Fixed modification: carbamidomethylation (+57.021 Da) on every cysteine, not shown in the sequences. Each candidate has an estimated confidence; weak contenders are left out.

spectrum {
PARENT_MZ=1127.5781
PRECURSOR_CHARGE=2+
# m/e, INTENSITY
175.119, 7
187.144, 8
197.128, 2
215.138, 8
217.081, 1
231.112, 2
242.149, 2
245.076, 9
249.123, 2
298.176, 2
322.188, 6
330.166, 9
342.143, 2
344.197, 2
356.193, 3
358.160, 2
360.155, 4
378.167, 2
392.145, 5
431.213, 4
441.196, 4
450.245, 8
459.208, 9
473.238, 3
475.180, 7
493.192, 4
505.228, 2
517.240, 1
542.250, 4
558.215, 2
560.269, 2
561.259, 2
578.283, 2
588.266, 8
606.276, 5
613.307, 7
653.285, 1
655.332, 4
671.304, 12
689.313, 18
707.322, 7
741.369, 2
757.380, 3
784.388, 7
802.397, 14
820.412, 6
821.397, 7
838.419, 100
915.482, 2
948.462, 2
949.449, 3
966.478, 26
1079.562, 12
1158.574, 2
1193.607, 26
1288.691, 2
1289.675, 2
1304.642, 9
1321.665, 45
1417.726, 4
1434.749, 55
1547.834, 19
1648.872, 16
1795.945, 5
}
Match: TLDEFTIIQNLQPQYQFR
Confidence: high, 99%
Modifications: none
Theoretical neutral mass: 2253.1430 Da
Precursor mass error: -0.6 ppm
Explained intensity: 90%
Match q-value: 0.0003
Protein's organism: Homo sapiens
Precursor neutral mass: 2253.142 Da
Order not shown by the fragments: T1-L2
Assigned peaks:
mz,ion
175.119,y1
187.144,a2
197.128,b2-H2O
215.138,b2
217.081,int. DE-CO
231.112,int. FT-H2O
242.149,int. IQ
245.076,int. DE
249.123,int. FT
322.188,y2
330.166,b3
356.193,int. IQN
358.160,int. LDE
360.155,int. EFT-H2O
378.167,int. EFT
392.145,int. DEF
431.213,a4
441.196,b4-H2O
450.245,y3
459.208,b4
493.192,int. DEFT
505.228,int. LDEF
517.240,int. QPQY
578.283,a5
588.266,b5-H2O
606.276,b5
613.307,y4
689.313,b6-H2O
707.322,b6
741.369,y5
802.397,b7-H2O
820.412,b7
821.397,y6-NH3
838.419,y6
915.482,b8-H2O
949.449,y7-NH3
966.478,y7
1079.562,y8
1158.574,b10-NH3
1193.607,y9
1288.691,b11
1304.642,y10-NH3
1321.665,y10
1417.726,y11-NH3
1434.749,y11
1547.834,y12
1648.872,y13
1795.945,y14

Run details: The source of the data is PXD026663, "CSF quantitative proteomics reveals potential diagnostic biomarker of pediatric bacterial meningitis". Sampled organism(s): Homo sapiens. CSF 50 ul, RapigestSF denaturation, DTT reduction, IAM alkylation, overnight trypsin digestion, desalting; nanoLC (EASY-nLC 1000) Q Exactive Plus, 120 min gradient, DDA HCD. The sample: material: cerebrospinal fluid. enzyme=trypsin. Peaks come from MaxQuant's processed lists, in which most multiply charged fragments are given as 1+.